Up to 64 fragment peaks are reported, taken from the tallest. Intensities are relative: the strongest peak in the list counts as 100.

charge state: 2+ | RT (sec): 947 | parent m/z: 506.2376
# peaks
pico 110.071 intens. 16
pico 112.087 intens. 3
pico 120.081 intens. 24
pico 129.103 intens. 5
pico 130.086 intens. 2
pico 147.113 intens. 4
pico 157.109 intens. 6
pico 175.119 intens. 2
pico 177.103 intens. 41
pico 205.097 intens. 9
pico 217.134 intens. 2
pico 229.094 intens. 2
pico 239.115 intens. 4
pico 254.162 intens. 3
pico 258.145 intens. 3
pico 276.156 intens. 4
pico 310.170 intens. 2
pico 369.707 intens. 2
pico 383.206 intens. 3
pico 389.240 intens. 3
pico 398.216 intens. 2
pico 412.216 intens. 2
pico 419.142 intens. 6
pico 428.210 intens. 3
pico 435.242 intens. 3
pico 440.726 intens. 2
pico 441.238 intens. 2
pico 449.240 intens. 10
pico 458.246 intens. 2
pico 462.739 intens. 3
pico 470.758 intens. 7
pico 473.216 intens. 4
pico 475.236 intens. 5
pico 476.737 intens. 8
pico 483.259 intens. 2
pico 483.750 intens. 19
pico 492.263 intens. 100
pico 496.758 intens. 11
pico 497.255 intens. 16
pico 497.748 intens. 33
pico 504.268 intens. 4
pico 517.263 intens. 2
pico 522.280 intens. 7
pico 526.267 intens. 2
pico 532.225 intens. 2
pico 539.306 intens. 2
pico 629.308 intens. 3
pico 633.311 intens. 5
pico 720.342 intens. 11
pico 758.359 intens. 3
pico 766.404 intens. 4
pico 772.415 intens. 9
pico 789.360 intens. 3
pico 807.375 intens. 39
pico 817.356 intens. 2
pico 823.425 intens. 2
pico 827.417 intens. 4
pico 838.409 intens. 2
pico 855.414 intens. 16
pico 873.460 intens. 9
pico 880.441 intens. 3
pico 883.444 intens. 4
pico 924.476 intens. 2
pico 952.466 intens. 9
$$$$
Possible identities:
1. GFSSEDIEK - high
Modifications: none
Formula: C43H66N10O18
Theoretical neutral mass: 1010.4557 Da
Precursor mass error: +4.9 ppm
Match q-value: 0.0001
Stretches of unproven order: G1-F2
What each peak is: 120.08 [immonium F]; 129.10 [y1-H2O+]; 130.09 [y1-NH3+]; 147.11 [y1+]; 177.10 [a2+]; 205.10 [b2+]; 258.15 [y2-H2O+]; 276.16 [y2+]; 389.24 [y3+]; 419.14 [int(SSED)]; 504.27 [y4+]; 633.31 [y5+]; 720.34 [y6+]; 789.36 [y7-H2O+]; 807.38 [y7+]

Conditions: Species listed for the study: Nitratidesulfovibrio vulgaris str. Hildenborough and Methanococcus maripaludis S2. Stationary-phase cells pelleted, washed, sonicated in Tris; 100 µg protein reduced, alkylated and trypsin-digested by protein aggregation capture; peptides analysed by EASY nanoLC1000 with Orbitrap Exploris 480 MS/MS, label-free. Recorded for this sample: treatment: monoculture; material: whole cells; medium: CCMA medium, anaerobic, 37 °C; time: stationary phase. Digestion of the proteins employed trypsin. Run on Orbitrap Exploris 480, fragmented with HCD.